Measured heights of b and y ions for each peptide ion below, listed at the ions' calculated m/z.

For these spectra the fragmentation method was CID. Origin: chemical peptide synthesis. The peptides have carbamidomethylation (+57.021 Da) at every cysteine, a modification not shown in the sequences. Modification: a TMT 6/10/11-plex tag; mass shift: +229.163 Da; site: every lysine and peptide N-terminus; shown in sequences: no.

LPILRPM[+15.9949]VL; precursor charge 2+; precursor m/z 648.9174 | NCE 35
<peaks>
231.170 | 2 [y2],
316.183 | 4 [y5 2+],
343.254 | 68 [b1],
411.792 | 12 [b5 2+],
475.258 | 5 [y4],
533.836 | 3 [b7 2+],
553.391 | 6 [b3],
583.370 | 9 [b8 2+],
631.360 | 2 [y5],
666.475 | 4 [b4],
744.444 | 2 [y6],
822.576 | 6 [b5],
857.528 | 1 [y7],
954.581 | 100 [y8]
</peaks>

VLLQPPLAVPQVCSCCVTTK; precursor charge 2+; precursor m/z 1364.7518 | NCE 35
<peaks>
442.323 | 15 [b2],
477.323 | 2 [y2],
555.407 | 23 [b3],
578.371 | 4 [y3],
677.440 | 2 [y4],
683.465 | 90 [b4],
780.518 | 2 [b5],
784.875 | 3 [y11 2+],
837.470 | 3 [y5],
974.996 | 1 [y15 2+],
990.655 | 10 [b7],
997.501 | 4 [y6],
1023.523 | 51 [y16 2+],
1061.692 | 23 [b8],
1084.533 | 4 [y7],
1087.552 | 1 [y17 2+],
1144.094 | 4 [y18 2+],
1160.760 | 42 [b9],
1200.636 | 2 [y19 2+],
1244.563 | 12 [y8],
1257.813 | 4 [b10],
1343.632 | 5 [y9],
1385.872 | 1 [b11],
1471.690 | 2 [y10],
1484.940 | 3 [b12],
1568.743 | 100 [y11],
1667.812 | 17 [y12],
1738.849 | 8 [y13],
1851.933 | 2 [y14],
1892.034 | 1 [b15],
1948.986 | 6 [y15]
</peaks>

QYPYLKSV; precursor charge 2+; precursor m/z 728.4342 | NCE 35
<peaks>
358.229 | 44 [b1],
468.292 | 2 [y6 2+],
521.292 | 54 [b2],
549.823 | 4 [y7 2+],
562.376 | 15 [y3],
618.345 | 2 [b3],
626.379 | 55 [b6 2+],
669.895 | 34 [b7 2+],
675.460 | 12 [y4],
781.408 | 6 [b4],
838.524 | 6 [y5],
894.492 | 10 [b5],
935.576 | 100 [y6],
1098.640 | 44 [y7]
</peaks>

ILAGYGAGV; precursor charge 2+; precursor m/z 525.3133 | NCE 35
<peaks>
175.108 | 15 [y2],
246.145 | 5 [y3],
303.166 | 14 [y4],
343.254 | 28 [b1],
456.338 | 8 [b2],
466.230 | 100 [y5],
584.397 | 6 [b4],
594.288 | 4 [y7],
707.372 | 11 [y8],
747.460 | 26 [b5],
804.482 | 21 [b6],
875.519 | 48 [b7],
932.540 | 13 [b8]
</peaks>

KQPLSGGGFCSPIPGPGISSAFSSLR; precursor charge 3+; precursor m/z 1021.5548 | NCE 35
<peaks>
358.247 | 1 [b2 2+],
462.267 | 4 [y4],
463.315 | 1 [b4 2+],
506.831 | 1 [b5 2+],
535.342 | 2 [b6 2+],
561.301 | 7 [y11 2+],
563.853 | 3 [b7 2+],
587.428 | 2 [b1],
589.812 | 2 [y12 2+],
592.364 | 2 [b8 2+],
609.336 | 2 [y5],
638.338 | 40 [y13 2+],
665.898 | 6 [b9 2+],
680.373 | 4 [y6],
694.880 | 3 [y14 2+],
715.487 | 5 [b2],
743.407 | 3 [y15 2+],
745.913 | 8 [b10 2+],
767.405 | 6 [y7],
786.923 | 3 [y16 2+],
789.429 | 29 [b11 2+],
812.539 | 1 [b3],
837.956 | 3 [b12 2+],
854.437 | 13 [y8],
866.938 | 3 [y17 2+],
894.498 | 100 [b13 2+],
925.624 | 4 [b4],
943.024 | 3 [b14 2+],
967.521 | 15 [y9],
968.983 | 26 [y19 2+],
971.535 | 16 [b15 2+],
997.494 | 10 [y20 2+],
1024.542 | 1 [y10],
1026.004 | 1 [y21 2+],
1048.572 | 3 [b17 2+],
1105.114 | 4 [b18 2+],
1121.595 | 7 [y11],
1126.062 | 1 [y23 2+],
1126.698 | 3 [b7],
1178.616 | 7 [y12],
1183.720 | 4 [b8],
1192.146 | 2 [b20 2+],
1227.664 | 1 [b21 2+],
1238.618 | 3 [y25 2+],
1275.669 | 67 [y13],
1301.199 | 3 [b22 2+],
1330.788 | 2 [b9],
1344.715 | 5 [b23 2+],
1388.753 | 3 [y14],
1444.773 | 4 [b25 2+],
1485.806 | 8 [y15],
1490.819 | 2 [b10],
1572.838 | 3 [y16],
1577.851 | 5 [b11],
1787.988 | 17 [b13],
1885.041 | 1 [b14]
</peaks>

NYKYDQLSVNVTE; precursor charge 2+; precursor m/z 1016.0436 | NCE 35
<peaks>
344.213 | 2 [b1],
561.288 | 1 [y5],
635.845 | 13 [b6 2+],
692.387 | 17 [b7 2+],
735.903 | 33 [b8 2+],
761.404 | 2 [y7],
785.438 | 13 [b9 2+],
842.459 | 100 [b10 2+],
844.441 | 10 [y12 2+],
864.534 | 8 [b3],
889.463 | 4 [y8],
891.993 | 94 [b11 2+],
942.517 | 41 [b12 2+],
1027.598 | 2 [b4],
1142.625 | 30 [b5],
1270.683 | 5 [b6],
1383.767 | 7 [b7],
1470.799 | 4 [b8],
1569.868 | 3 [b9],
1782.979 | 1 [b11]
</peaks>

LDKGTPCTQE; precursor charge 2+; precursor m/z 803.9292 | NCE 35
<peaks>
343.254 | 4 [b1],
377.167 | 2 [y3],
458.281 | 28 [b2],
487.308 | 8 [b5 2+],
535.834 | 2 [b6 2+],
537.197 | 3 [y4],
575.292 | 2 [y8 2+],
615.849 | 11 [b7 2+],
632.806 | 2 [y9 2+],
634.250 | 16 [y5],
666.373 | 14 [b8 2+],
730.403 | 100 [b9 2+],
735.298 | 3 [y6],
792.319 | 2 [y7],
815.539 | 4 [b3],
872.561 | 5 [b4],
973.608 | 21 [b5],
1149.577 | 27 [y8],
1230.692 | 3 [b7],
1264.604 | 6 [y9],
1331.739 | 2 [b8]
</peaks>

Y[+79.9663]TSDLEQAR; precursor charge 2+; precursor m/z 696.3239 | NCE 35
<peaks>
246.156 | 2 [y2],
374.215 | 19 [y3],
473.200 | 8 [b1],
503.257 | 8 [y4],
574.248 | 4 [b2],
616.341 | 94 [y5],
661.280 | 2 [b3],
731.368 | 4 [y6],
776.307 | 100 [b4],
818.400 | 5 [y7],
889.391 | 17 [b5],
919.448 | 10 [y8],
1018.433 | 29 [b6],
1146.492 | 10 [b7],
1217.529 | 10 [b8]
</peaks>

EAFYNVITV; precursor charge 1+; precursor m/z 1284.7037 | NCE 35
<peaks>
430.250 | 5 [b2],
577.318 | 12 [b3],
740.382 | 16 [b4],
854.425 | 52 [b5],
855.461 | 5 [y7],
926.498 | 1 [y8],
953.493 | 97 [b6],
1066.577 | 100 [b7],
1167.625 | 38 [b8]
</peaks>

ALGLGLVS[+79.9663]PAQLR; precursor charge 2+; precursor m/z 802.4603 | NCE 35
<peaks>
376.179 | 3 [y6 2+],
414.291 | 3 [b2],
416.262 | 1 [y3],
471.313 | 1 [b3],
584.397 | 22 [b4],
641.418 | 2 [b5],
751.350 | 2 [y6],
754.502 | 100 [b6],
850.418 | 1 [y7],
853.571 | 3 [b7],
1020.569 | 2 [b8],
1190.629 | 1 [y11],
1429.802 | 1 [b12]
</peaks>

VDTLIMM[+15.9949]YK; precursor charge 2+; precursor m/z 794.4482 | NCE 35
<peaks>
329.239 | 19 [b1],
376.276 | 29 [y1],
444.266 | 100 [b2],
539.339 | 32 [y2],
545.313 | 24 [b3],
630.332 | 8 [y8 2+],
658.397 | 54 [b4],
686.374 | 19 [y3],
771.481 | 72 [b5],
817.415 | 34 [y4],
902.522 | 33 [b6],
930.499 | 27 [y5],
1043.583 | 11 [y6],
1049.557 | 15 [b7],
1144.631 | 59 [y7],
1212.621 | 13 [b8],
1259.658 | 20 [y8]
</peaks>

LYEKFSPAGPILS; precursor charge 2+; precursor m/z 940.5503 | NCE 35
<peaks>
343.254 | 2 [b1],
429.271 | 1 [y4],
506.318 | 2 [b2],
613.863 | 13 [b6 2+],
635.360 | 4 [b3],
654.382 | 7 [y7],
662.389 | 2 [b7 2+],
697.908 | 17 [b8 2+],
726.419 | 37 [b9 2+],
741.414 | 2 [y8],
774.945 | 17 [b10 2+],
831.487 | 100 [b11 2+],
888.483 | 86 [y9],
992.618 | 4 [b4],
1139.687 | 7 [b5],
1226.719 | 20 [b6],
1245.740 | 3 [y10],
1374.783 | 1 [y11],
1394.808 | 6 [b8],
1451.830 | 7 [b9],
1537.846 | 2 [y12]
</peaks>

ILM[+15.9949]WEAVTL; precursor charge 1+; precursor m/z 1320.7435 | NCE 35
<peaks>
456.338 | 5 [b2],
603.374 | 6 [b3],
789.453 | 7 [b4],
918.496 | 24 [b5],
989.533 | 44 [b6],
1088.601 | 100 [b7],
1189.649 | 39 [b8]
</peaks>

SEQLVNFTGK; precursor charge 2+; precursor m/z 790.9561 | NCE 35
<peaks>
317.202 | 9 [b1],
376.276 | 13 [y1],
433.297 | 27 [y2],
446.245 | 30 [b2],
534.345 | 39 [y3],
574.303 | 57 [b3],
681.413 | 35 [y4],
687.387 | 100 [b4],
795.456 | 16 [y5],
894.525 | 55 [y6],
900.499 | 33 [b6],
1007.609 | 27 [y7],
1047.567 | 22 [b7],
1135.667 | 21 [y8],
1148.615 | 12 [b8],
1205.636 | 6 [b9],
1264.710 | 9 [y9]
</peaks>